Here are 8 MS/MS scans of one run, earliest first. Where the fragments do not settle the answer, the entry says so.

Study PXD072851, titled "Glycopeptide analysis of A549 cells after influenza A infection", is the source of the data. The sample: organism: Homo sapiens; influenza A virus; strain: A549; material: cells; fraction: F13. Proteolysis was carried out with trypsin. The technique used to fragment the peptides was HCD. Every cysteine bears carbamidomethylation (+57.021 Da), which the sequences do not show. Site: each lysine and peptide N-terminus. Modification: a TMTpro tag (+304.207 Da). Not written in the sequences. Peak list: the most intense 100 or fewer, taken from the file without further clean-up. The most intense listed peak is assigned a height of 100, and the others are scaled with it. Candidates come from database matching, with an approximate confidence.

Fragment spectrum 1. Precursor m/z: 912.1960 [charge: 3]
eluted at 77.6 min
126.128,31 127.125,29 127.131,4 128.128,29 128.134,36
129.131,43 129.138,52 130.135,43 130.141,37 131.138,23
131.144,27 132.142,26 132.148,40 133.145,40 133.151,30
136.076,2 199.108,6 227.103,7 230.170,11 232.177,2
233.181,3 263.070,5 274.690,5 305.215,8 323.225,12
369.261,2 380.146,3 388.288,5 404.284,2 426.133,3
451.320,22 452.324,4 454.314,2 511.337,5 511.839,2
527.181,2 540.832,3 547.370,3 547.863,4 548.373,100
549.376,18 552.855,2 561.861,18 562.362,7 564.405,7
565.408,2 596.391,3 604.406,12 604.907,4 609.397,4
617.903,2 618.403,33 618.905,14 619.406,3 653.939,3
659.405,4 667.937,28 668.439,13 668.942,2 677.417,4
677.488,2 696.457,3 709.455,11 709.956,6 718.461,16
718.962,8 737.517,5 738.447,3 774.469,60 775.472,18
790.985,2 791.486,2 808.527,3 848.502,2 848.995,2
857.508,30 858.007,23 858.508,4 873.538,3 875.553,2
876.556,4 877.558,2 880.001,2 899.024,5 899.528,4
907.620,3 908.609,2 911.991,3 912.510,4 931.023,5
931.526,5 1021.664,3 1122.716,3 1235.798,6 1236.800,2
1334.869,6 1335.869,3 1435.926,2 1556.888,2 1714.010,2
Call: KGINTLVTYDM[Oxidation]VPEPK selected as M+1
Match probability: 99%
Modifications: oxidation on M11; Bonds covered: 13 of 15; Protein match: Cytochrome c oxidase subunit 5A, mitochondrial (COX5A, P20674); Precursor neutral mass: 2733.566 Da (M+1 peak)
Fragment ions: 126.128 is reporter ion, 127.125 is reporter ion, 127.131 is reporter ion, 128.128 is reporter ion, 128.134 is reporter ion, 129.131 is reporter ion, 129.138 is reporter ion, 130.135 is reporter ion, 130.141 is reporter ion, 131.138 is reporter ion, 131.144 is reporter ion, 132.142 is reporter ion, 132.148 is reporter ion, 133.145 is reporter ion, 133.151 is reporter ion, 136.076 is imm Y, 199.108 is internal PE-CO, 227.103 is internal PE, 263.070 is internal DM[Oxidation], 274.690 is y2++, 305.215 is intact tag, 369.261 is b1++, 380.146 is internal TYD, 426.133 is internal YDM[Oxidation], 451.320 is y1, 452.324 is y1 isotope, 454.314 is b3++, 511.337 is b4++, 511.839 is b4++ isotope, 527.181 is internal TYDM[Oxidation], 548.373 is y2, 549.376 is y2 isotope, 552.855 is b5-H2O++, 561.861 is b5++, 562.362 is b5++ isotope, 609.397 is b6-H2O++, 618.403 is b6++, 618.905 is b6++ isotope, 619.406 is b6++ 2nd isotope, 659.405 is y3-H2O, 667.937 is b7++, 668.439 is b7++ isotope, 668.942 is b7++ 2nd isotope, 677.417 is y3, 709.455 is b8-H2O++, 709.956 is b8-H2O++ isotope, 718.461 is b8++, 718.962 is b8++ isotope, 737.517 is b1, 774.469 is y4, 775.472 is y4 isotope, 790.985 is b9-H2O++, 791.486 is b9-H2O++ isotope, 848.502 is b10-H2O++, 857.508 is b10++, 858.007 is b10++ isotope, 858.508 is b10++ 2nd isotope, 873.538 is y5, 907.620 is b3, 931.023 is b11++, 931.526 is b11++ isotope, 1021.664 is b4, 1122.716 is b5, 1235.798 is b6, 1236.800 is b6 isotope, 1334.869 is b7, 1335.869 is b7 isotope, 1435.926 is b8, 1714.010 is b10

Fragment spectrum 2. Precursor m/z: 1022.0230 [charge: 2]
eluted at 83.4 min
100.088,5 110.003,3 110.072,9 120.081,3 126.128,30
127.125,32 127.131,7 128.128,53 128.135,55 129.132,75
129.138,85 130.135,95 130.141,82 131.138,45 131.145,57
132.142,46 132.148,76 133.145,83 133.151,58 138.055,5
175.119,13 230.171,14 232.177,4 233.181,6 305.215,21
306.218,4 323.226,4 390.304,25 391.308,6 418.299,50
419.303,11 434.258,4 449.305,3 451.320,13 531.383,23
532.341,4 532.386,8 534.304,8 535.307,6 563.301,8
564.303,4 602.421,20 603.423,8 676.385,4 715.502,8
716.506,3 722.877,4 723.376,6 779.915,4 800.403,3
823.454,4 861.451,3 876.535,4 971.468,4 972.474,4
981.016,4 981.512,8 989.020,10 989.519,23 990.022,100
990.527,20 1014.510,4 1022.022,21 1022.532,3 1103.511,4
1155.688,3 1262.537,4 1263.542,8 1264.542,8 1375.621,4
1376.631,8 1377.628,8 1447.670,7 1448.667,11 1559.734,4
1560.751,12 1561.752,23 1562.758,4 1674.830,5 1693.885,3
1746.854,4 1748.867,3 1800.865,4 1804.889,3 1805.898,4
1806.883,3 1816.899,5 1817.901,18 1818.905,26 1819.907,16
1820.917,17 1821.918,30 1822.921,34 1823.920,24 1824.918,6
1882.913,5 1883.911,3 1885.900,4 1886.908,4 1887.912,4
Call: ILALCM[Oxidation]GNHELYMR selected as M+2
Match probability: 20%
Also possible: ILALCMGNHELYM[Oxidation]R selected as M+2 (prob. 5%); ILALCMGN[Deamidated]HELYM[Oxidation]R selected as M+1 (prob. 5%)
Precursor neutral mass: 2042.031 Da (M+2 peak)
Fragment ions, taking the likeliest candidate: 110.072 is imm H, 126.128 is reporter ion, 127.125 is reporter ion, 127.131 is reporter ion, 128.128 is reporter ion, 128.135 is reporter ion, 129.132 is reporter ion, 129.138 is reporter ion, 130.135 is reporter ion, 130.141 is reporter ion, 131.138 is reporter ion, 131.145 is reporter ion, 132.142 is reporter ion, 132.148 is reporter ion, 133.145 is reporter ion, 133.151 is reporter ion, 175.119 is y1, 305.215 is intact tag, 306.218 is intact tag isotope, 390.304 is a1, 391.308 is a1 isotope, 418.299 is b1, 419.303 is b1 isotope, 531.383 is b2, 532.386 is b2 isotope, 602.421 is b3, 603.423 is b3 isotope, 715.502 is b4, 716.506 is b4 isotope, 989.020 is parent-CH4SO++, 989.519 is parent-CH4SO++ isotope, 990.022 is parent-CH4SO++ 2nd isotope, 990.527 is parent-CH4SO++ 3rd isotope, 1262.537 is y10-CH4SO, 1263.542 is y10-CH4SO isotope, 1264.542 is y10-CH4SO 2nd isotope, 1375.621 is y11-CH4SO, 1376.631 is y11-CH4SO isotope, 1377.628 is y11-CH4SO 2nd isotope

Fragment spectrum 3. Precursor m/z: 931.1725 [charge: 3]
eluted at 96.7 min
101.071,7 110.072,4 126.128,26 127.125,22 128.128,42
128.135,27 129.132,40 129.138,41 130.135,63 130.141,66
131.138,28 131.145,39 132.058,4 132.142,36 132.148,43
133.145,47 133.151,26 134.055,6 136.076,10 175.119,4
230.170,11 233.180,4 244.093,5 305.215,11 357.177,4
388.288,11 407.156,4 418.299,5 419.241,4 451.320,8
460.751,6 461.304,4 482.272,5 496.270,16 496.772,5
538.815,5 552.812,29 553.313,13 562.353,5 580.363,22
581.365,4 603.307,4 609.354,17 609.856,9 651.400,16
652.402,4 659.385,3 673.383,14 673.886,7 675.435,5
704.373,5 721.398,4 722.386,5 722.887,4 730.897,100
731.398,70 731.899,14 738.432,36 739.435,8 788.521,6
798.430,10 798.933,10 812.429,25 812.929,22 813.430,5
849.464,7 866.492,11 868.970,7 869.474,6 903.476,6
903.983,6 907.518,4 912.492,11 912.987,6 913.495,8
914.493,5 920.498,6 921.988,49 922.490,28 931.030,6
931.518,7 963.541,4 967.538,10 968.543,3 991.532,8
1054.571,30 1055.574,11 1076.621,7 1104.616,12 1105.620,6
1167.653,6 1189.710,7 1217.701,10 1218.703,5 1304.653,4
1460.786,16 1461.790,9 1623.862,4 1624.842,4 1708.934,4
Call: RMEAQALLQDYISTQSAKE selected as M+1
Match probability: 99%
Modifications: only the fixed ones; Bonds covered: 14 of 18; Protein match: Alanyl-tRNA editing protein Aarsd1 (AARSD1, Q9BTE6); Precursor neutral mass: 2790.496 Da (M+1 peak)
Fragment ions: 101.071 is imm Q, 126.128 is reporter ion, 127.125 is reporter ion, 128.128 is reporter ion, 128.135 is reporter ion, 129.132 is reporter ion, 129.138 is reporter ion, 130.135 is reporter ion, 130.141 is reporter ion, 131.138 is reporter ion, 131.145 is reporter ion, 132.142 is reporter ion, 132.148 is reporter ion, 133.145 is reporter ion, 133.151 is reporter ion, 136.076 is imm Y, 244.093 is internal QD, 305.215 is intact tag, 357.177 is internal LQD, 407.156 is internal QDY, 460.751 is b5++, 496.270 is b6++, 496.772 is b6++ isotope, 552.812 is b7++, 553.313 is b7++ isotope, 562.353 is y2-H2O, 580.363 is y2, 581.365 is y2 isotope, 609.354 is b8++, 609.856 is b8++ isotope, 651.400 is y3, 652.402 is y3 isotope, 673.383 is b9++, 673.886 is b9++ isotope, 704.373 is b3-NH3, 721.398 is b3, 722.386 is b10-NH3++, 722.887 is b10-NH3++ isotope, 730.897 is b10++, 731.398 is b10++ isotope, 731.899 is b10++ 2nd isotope, 738.432 is y4, 739.435 is y4 isotope, 812.429 is b11++, 812.929 is b11++ isotope, 813.430 is b11++ 2nd isotope, 849.464 is y5-NH3, 866.492 is y5, 868.970 is b12++, 869.474 is b12++ isotope, 903.476 is b5-NH3, 912.492 is b13++, 912.987 is b13++ isotope, 913.495 is b13++ 2nd isotope, 920.498 is b5, 963.541 is a6, 967.538 is y6, 968.543 is y6 isotope, 991.532 is b6, 1054.571 is y7, 1055.574 is y7 isotope, 1076.621 is a7, 1104.616 is b7, 1105.620 is b7 isotope, 1167.653 is y8, 1189.710 is a8, 1217.701 is b8, 1218.703 is b8 isotope, 1460.786 is b10, 1461.790 is b10 isotope, 1623.862 is b11

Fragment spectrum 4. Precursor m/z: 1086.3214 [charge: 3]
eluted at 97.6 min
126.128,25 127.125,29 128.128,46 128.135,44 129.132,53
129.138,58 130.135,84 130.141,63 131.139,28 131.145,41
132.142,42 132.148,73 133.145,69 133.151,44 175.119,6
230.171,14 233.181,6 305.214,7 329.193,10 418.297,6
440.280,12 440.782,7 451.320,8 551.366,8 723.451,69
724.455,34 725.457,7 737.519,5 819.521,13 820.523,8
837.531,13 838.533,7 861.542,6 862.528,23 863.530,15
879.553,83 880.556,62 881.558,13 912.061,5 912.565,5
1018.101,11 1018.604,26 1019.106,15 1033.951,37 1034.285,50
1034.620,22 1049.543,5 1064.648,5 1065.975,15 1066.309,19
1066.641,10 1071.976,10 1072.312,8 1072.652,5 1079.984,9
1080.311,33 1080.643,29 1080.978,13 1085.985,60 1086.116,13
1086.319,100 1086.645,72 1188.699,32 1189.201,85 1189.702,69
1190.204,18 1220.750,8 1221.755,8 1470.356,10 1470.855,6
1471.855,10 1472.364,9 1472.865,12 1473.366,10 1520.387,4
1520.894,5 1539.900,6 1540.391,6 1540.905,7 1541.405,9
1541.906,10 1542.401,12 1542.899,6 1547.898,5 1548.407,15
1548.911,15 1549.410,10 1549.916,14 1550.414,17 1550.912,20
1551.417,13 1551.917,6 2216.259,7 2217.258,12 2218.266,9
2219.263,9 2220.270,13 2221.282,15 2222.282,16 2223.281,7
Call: KNVFIIGATNRPDIIDPAILRPGR selected as M+2
Match probability: 90%
Modifications: only the fixed ones; Bonds covered: 6 of 23; Protein match: Transitional endoplasmic reticulum ATPase (VCP, P55072); Precursor neutral mass: 3255.942 Da (M+2 peak)
Fragment ions: 126.128 is reporter ion, 127.125 is reporter ion, 128.128 is reporter ion, 128.135 is reporter ion, 129.132 is reporter ion, 129.138 is reporter ion, 130.135 is reporter ion, 130.141 is reporter ion, 131.139 is reporter ion, 131.145 is reporter ion, 132.142 is reporter ion, 132.148 is reporter ion, 133.145 is reporter ion, 133.151 is reporter ion, 175.119 is y1, 305.214 is intact tag, 329.193 is y3, 440.280 is y8++, 440.782 is y8++ isotope, 551.366 is internal PAILR, 737.519 is b1, 862.528 is y8-NH3, 863.530 is y8-NH3 isotope, 879.553 is y8, 880.556 is y8 isotope, 881.558 is y8 2nd isotope, 912.061 is b11++, 912.565 is b11++ isotope, 1018.101 is b13++, 1018.604 is b13++ isotope, 1019.106 is b13++ 2nd isotope, 1079.984 is parent-NH3+++, 1080.311 is parent-NH3+++ isotope, 1080.643 is parent-NH3+++ 2nd isotope, 1080.978 is parent-NH3+++ 3rd isotope, 1188.699 is b16++, 1189.201 is b16++ isotope, 1189.702 is b16++ 2nd isotope, 1190.204 is b16++ 3rd isotope, 1220.750 is y11, 1221.755 is y11 isotope

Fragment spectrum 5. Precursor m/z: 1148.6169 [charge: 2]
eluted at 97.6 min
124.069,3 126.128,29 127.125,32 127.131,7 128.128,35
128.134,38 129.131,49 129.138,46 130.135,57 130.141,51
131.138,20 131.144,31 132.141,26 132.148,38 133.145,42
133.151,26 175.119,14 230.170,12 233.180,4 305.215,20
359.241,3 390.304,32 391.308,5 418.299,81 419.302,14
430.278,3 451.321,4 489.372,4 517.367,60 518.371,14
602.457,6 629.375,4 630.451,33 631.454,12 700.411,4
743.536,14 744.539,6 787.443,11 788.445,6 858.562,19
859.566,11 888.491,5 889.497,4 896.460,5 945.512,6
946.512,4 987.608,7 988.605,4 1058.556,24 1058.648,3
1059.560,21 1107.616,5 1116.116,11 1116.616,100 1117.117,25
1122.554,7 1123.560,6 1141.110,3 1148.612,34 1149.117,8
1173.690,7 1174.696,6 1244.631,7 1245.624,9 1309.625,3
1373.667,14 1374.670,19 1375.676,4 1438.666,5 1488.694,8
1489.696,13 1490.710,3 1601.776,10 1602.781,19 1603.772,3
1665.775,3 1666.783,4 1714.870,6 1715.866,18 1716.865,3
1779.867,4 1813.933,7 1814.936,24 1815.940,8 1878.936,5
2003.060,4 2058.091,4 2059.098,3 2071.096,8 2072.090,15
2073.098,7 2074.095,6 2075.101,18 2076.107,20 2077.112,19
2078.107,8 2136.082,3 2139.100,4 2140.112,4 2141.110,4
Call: IVILDEADSM[Oxidation]TSAAQAALR selected as M+1
Match probability: 99%
Modifications: oxidation on M10; Bonds covered: 15 of 18; Protein match: Replication factor C subunit 4 (RFC4, P35249); Precursor neutral mass: 2295.219 Da (M+1 peak)
Fragment ions: 126.128 is reporter ion, 127.125 is reporter ion, 127.131 is reporter ion, 128.128 is reporter ion, 128.134 is reporter ion, 129.131 is reporter ion, 129.138 is reporter ion, 130.135 is reporter ion, 130.141 is reporter ion, 131.138 is reporter ion, 131.144 is reporter ion, 132.141 is reporter ion, 132.148 is reporter ion, 133.145 is reporter ion, 133.151 is reporter ion, 175.119 is y1, 305.215 is intact tag, 359.241 is y3, 390.304 is a1, 391.308 is a1 isotope, 418.299 is b1, 419.302 is b1 isotope, 430.278 is y4, 489.372 is a2, 517.367 is b2, 518.371 is b2 isotope, 602.457 is a3, 629.375 is y6, 630.451 is b3, 631.454 is b3 isotope, 700.411 is y7, 743.536 is b4, 744.539 is b4 isotope, 787.443 is y8, 788.445 is y8 isotope, 858.562 is b5, 859.566 is b5 isotope, 888.491 is y9, 889.497 is y9 isotope, 987.608 is b6, 988.605 is b6 isotope, 1058.556 is y11-CH4SO, 1058.648 is b7, 1059.560 is y11-CH4SO isotope, 1116.116 is parent-CH4SO++, 1116.616 is parent-CH4SO++ isotope, 1117.117 is parent-CH4SO++ 2nd isotope, 1122.554 is y11, 1123.560 is y11 isotope, 1244.631 is y13-CH4SO, 1245.624 is y13-CH4SO isotope, 1373.667 is y14-CH4SO, 1374.670 is y14-CH4SO isotope, 1375.676 is y14-CH4SO 2nd isotope, 1488.694 is y15-CH4SO, 1489.696 is y15-CH4SO isotope, 1490.710 is y15-CH4SO 2nd isotope, 1601.776 is y16-CH4SO, 1602.781 is y16-CH4SO isotope, 1603.772 is y16-CH4SO 2nd isotope, 1665.775 is y16, 1666.783 is y16 isotope, 1714.870 is y17-CH4SO, 1715.866 is y17-CH4SO isotope, 1716.865 is y17-CH4SO 2nd isotope, 1813.933 is y18-CH4SO, 1814.936 is y18-CH4SO isotope, 1815.940 is y18-CH4SO 2nd isotope

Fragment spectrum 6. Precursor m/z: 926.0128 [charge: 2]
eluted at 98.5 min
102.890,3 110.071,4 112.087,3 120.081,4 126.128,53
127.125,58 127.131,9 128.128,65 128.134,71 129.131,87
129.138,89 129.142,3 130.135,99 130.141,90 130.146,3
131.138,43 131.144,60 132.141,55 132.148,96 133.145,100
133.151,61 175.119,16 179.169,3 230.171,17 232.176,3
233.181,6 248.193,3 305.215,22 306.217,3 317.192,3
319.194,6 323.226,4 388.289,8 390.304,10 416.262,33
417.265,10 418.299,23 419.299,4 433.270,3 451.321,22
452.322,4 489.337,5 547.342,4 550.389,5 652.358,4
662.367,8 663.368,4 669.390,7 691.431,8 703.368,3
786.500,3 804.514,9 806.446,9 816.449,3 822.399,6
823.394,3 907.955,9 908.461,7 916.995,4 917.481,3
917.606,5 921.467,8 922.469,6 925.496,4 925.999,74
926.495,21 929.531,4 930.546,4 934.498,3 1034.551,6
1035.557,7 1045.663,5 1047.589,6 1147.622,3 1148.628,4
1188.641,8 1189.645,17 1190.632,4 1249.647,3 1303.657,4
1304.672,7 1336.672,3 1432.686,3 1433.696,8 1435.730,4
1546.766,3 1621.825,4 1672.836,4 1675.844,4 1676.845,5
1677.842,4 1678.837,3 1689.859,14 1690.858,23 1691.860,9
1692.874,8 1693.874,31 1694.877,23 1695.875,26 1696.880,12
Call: LEDCVLLATDVAAR selected as M+1
Match probability: 90%
Modifications: only the fixed ones; Bonds covered: 10 of 13; Protein match: ATP-dependent RNA helicase DDX24 (DDX24, Q9GZR7); Precursor neutral mass: 1850.011 Da (M+1 peak)
Fragment ions: 112.087 is imm R-NH3, 126.128 is reporter ion, 127.125 is reporter ion, 127.131 is reporter ion, 128.128 is reporter ion, 128.134 is reporter ion, 129.131 is reporter ion, 129.138 is reporter ion, 129.142 is reporter ion, 130.135 is reporter ion, 130.141 is reporter ion, 130.146 is reporter ion, 131.138 is reporter ion, 131.144 is reporter ion, 132.141 is reporter ion, 132.148 is reporter ion, 133.145 is reporter ion, 133.151 is reporter ion, 175.119 is y1, 305.215 is intact tag, 306.217 is intact tag isotope, 317.192 is y3, 390.304 is a1, 416.262 is y4, 417.265 is y4 isotope, 418.299 is b1, 419.299 is b1 isotope, 547.342 is b2, 662.367 is b3, 663.368 is b3 isotope, 703.368 is y7, 816.449 is y8, 822.399 is b4, 916.995 is parent-NH3++, 921.467 is b5, 922.469 is b5 isotope, 925.496 is parent++, 925.999 is parent++ isotope, 926.495 is parent++ 2nd isotope, 929.531 is y9, 1034.551 is b6, 1035.557 is b6 isotope, 1147.622 is b7, 1148.628 is b7 isotope, 1188.641 is y11, 1189.645 is y11 isotope, 1303.657 is y12, 1304.672 is y12 isotope, 1432.686 is y13, 1433.696 is y13 isotope

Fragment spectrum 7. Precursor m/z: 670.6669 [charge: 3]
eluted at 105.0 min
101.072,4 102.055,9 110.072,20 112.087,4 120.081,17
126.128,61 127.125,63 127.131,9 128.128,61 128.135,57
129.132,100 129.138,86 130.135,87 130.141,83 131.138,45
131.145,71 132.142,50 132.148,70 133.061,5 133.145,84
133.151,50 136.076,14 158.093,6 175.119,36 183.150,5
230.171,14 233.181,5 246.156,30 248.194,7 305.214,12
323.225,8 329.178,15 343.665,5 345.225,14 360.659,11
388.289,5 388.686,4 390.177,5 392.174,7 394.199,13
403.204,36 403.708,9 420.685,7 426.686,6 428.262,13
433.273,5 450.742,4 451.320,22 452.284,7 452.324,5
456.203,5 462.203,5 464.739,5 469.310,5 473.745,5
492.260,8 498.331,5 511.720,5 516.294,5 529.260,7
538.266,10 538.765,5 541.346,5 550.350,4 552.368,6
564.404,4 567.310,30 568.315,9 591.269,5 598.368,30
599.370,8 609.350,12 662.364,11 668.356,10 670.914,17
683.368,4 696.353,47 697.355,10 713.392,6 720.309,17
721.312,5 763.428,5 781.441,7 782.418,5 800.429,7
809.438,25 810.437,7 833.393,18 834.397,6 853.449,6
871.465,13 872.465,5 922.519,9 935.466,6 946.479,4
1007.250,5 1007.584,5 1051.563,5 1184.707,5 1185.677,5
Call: FDEILEASDGIM[Oxidation]VAR plus an aluminium ion in place of three protons (+23.958 Da), site not determined
Match probability: 90%
Protein match: Pyruvate kinase PKM (PKM, P14618); Precursor neutral mass: 2008.979 Da
Fragment ions: 102.055 is imm E, 112.087 is imm R-NH3, 120.081 is imm F, 126.128 is reporter ion, 127.125 is reporter ion, 127.131 is reporter ion, 128.128 is reporter ion, 128.135 is reporter ion, 129.132 is reporter ion, 129.138 is reporter ion, 130.135 is reporter ion, 130.141 is reporter ion, 131.138 is reporter ion, 131.145 is reporter ion, 132.142 is reporter ion, 132.148 is reporter ion, 133.145 is reporter ion, 133.151 is reporter ion, 158.093 is y1-NH3, 175.119 is y1, 246.156 is y2, 305.214 is intact tag, 345.225 is y3, 428.262 is y4-CH4SO, 452.284 is b1, 492.260 is y4, 541.346 is y5-CH4SO, 591.269 is b2, 598.368 is y6-CH4SO, 599.370 is y6-CH4SO isotope, 662.364 is y6, 713.392 is y7-CH4SO, 720.309 is b3, 721.312 is b3 isotope, 800.429 is y8-CH4SO, 833.393 is b4, 834.397 is b4 isotope, 871.465 is y9-CH4SO, 872.465 is y9-CH4SO isotope, 935.466 is y9, 946.479 is b5

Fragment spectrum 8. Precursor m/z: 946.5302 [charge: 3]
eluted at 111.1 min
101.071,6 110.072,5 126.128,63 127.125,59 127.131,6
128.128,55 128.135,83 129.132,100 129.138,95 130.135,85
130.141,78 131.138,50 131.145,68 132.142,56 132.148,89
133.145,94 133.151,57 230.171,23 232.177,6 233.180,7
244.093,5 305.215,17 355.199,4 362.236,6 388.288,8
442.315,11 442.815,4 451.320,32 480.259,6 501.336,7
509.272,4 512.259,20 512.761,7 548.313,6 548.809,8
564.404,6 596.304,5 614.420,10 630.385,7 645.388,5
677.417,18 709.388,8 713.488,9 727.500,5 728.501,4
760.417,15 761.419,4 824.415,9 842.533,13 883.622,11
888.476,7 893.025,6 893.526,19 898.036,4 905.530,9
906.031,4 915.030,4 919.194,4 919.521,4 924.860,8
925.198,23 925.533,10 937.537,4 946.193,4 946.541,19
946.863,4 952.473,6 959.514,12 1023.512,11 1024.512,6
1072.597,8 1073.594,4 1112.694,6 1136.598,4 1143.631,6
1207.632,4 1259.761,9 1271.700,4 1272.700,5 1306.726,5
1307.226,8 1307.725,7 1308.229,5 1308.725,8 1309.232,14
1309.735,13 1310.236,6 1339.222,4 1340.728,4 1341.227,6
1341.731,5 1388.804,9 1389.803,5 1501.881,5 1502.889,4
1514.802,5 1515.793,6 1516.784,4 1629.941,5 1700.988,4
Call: GM[Oxidation]SIDQALAQLEFNDKK selected as M+1
Match probability: 99%
Modifications: oxidation on M2; Bonds covered: 15 of 16; Protein match: Large ribosomal subunit protein uL22m (MRPL22, Q9NWU5); Precursor neutral mass: 2836.569 Da (M+1 peak)
Fragment ions: 101.071 is imm Q, 126.128 is reporter ion, 127.125 is reporter ion, 127.131 is reporter ion, 128.128 is reporter ion, 128.135 is reporter ion, 129.132 is reporter ion, 129.138 is reporter ion, 130.135 is reporter ion, 130.141 is reporter ion, 131.138 is reporter ion, 131.145 is reporter ion, 132.142 is reporter ion, 132.148 is reporter ion, 133.145 is reporter ion, 133.151 is reporter ion, 305.215 is intact tag, 362.236 is b1, 442.315 is y2++, 442.815 is y2++ isotope, 451.320 is y1, 509.272 is b2, 596.304 is b3, 630.385 is y5++, 645.388 is b4-CH4SO, 709.388 is b4, 760.417 is b5-CH4SO, 761.419 is b5-CH4SO isotope, 824.415 is b5, 883.622 is y2, 888.476 is b6-CH4SO, 924.860 is parent-CH4SO+++, 925.198 is parent-CH4SO+++ isotope, 925.533 is parent-CH4SO+++ 2nd isotope, 946.193 is parent+++, 952.473 is b6, 959.514 is b7-CH4SO, 1023.512 is b7, 1024.512 is b7 isotope, 1072.597 is b8-CH4SO, 1073.594 is b8-CH4SO isotope, 1112.694 is y4, 1136.598 is b8, 1143.631 is b9-CH4SO, 1207.632 is b9, 1259.761 is y5, 1271.700 is b10-CH4SO, 1272.700 is b10-CH4SO isotope, 1388.804 is y6, 1389.803 is y6 isotope, 1501.881 is y7, 1502.889 is y7 isotope, 1629.941 is y8, 1700.988 is y9